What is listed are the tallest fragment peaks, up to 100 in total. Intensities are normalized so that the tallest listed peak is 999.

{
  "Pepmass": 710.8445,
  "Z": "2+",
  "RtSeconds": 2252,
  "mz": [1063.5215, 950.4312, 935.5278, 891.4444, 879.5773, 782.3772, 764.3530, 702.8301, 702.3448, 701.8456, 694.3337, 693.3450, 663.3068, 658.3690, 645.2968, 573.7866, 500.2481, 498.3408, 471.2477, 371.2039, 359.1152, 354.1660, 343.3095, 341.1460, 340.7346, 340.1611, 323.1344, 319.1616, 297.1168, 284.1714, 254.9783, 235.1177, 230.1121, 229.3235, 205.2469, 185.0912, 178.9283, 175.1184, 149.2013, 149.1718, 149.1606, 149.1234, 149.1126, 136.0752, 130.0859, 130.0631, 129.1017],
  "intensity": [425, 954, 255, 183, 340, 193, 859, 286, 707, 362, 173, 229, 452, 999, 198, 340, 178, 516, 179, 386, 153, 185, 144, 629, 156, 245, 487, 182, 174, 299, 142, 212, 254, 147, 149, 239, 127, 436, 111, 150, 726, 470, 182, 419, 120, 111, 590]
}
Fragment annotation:
129.10,y1-H2O
130.09,y1-NH3
136.08,Imm-Y
230.11,b2
284.17,y2
340.16,b3-H2O
341.15,b3-NH3
371.20,y3
471.25,b4
500.25,y4
645.30,y5-H2O
663.31,y5
701.85,prec-H2O++
702.34,prec-NH3++
764.35,y6
950.43,y7
1063.52,y8
Candidate: QTQLWTYESHK (prob. 0.99)
Molecular formula: C64H93N17O20 | Calculated monoisotopic mass: 1419.6783 Da | Precursor error: -2.7 ppm | Explained intensity: 47% | Bonds covered: 8 of 10 | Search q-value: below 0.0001 | Protein's organism: Homo sapiens | Neutral mass: 1419.674 Da | Order not fixed by the main ion series: Q1-T2, H10-K11

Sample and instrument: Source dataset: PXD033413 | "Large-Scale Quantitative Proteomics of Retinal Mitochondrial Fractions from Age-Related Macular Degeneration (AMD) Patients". The sample under study is from Homo sapiens. Protein digestion was performed with trypsin. For these measurements the instrument was Orbitrap Fusion Lumos.